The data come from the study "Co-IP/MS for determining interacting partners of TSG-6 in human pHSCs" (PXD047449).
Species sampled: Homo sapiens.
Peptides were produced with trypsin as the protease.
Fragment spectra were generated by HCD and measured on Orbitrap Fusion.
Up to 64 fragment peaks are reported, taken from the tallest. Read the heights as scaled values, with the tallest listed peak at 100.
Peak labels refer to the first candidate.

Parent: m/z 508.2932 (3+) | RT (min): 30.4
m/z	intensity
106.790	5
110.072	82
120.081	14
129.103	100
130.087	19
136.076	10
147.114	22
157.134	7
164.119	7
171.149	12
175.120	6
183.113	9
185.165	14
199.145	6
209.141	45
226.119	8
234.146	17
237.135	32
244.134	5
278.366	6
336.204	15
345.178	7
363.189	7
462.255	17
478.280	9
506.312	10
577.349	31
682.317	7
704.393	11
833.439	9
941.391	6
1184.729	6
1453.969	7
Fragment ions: 129.10 -> y1-H2O+ | 110.07 -> imm(H) | 209.14 -> a2+ | 237.14 -> b2+ | 577.35 -> b6+ | 147.11 -> y1+ | 130.09 -> y1-NH3+ | 234.15 -> y2+ | 462.26 -> y4+ | 336.20 -> b3+ | 171.15 -> int VV-CO | 704.39 -> y6+ | 506.31 -> b5+ | 833.44 -> y7+ | 345.18 -> y3-H2O+ | 363.19 -> y3+ | 199.15 -> int VV
Suggested sequence: HVVLGAIENKVESK
Probability: 0.99
Competing matches: n/a
Monoisotopic mass: 1521.8515 Da
Precursor error: +4.1 ppm
Protein match: N-alpha-acetyltransferase 10 (NAA10, P41227)
Protein's organism: Homo sapiens